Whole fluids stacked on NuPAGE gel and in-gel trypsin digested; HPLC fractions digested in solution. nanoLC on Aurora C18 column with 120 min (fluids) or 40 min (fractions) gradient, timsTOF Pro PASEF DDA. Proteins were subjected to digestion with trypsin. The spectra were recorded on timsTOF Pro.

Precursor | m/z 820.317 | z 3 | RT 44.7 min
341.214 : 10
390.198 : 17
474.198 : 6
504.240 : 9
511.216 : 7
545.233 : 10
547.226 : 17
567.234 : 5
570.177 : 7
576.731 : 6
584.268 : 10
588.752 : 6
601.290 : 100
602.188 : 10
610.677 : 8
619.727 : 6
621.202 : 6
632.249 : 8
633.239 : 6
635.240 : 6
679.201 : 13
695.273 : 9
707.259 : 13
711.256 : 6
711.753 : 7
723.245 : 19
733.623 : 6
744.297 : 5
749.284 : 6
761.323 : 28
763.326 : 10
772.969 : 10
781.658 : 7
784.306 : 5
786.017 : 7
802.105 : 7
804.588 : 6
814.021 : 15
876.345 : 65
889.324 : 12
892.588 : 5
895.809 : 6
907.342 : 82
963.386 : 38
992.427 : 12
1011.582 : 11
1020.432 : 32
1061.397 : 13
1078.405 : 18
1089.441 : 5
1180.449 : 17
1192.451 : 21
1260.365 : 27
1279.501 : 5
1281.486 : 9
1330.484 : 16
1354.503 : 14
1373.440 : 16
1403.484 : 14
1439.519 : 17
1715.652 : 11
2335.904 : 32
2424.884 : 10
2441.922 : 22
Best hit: WGVGM[Oxidation]C[Carbamidomethyl]AELC[Carbamidomethyl]SNDSDC[Carbamidomethyl]PNNEK 0.98
Mods: oxidation on M5, carbamidomethylation on C6, carbamidomethylation on C10 and carbamidomethylation on C16
Backbone bonds with an ion: 13 of 20
Residues whose order the peaks leave open: W1-M5, A7-E8, N19-K21
Peak labels: 601.290: y5, 907.342: b8, 876.345: y7, 963.386: y8, 1020.432: b9, 761.323: y6, 1192.451: y10, 1078.405: y9, 547.226: b5, 1439.519: y12, 390.198: y3, 1180.449: b10, 707.259: b6, 1061.397: y9-NH3, 992.427: a9, 889.324: b8-H2O, 584.268: y5-NH3, 504.240: y4, 711.753: y12-NH3++, 474.198: internal C[Carbamidomethyl]AEL, 711.256: y12-H2O++, 1279.501: y11, 744.297: y6-NH3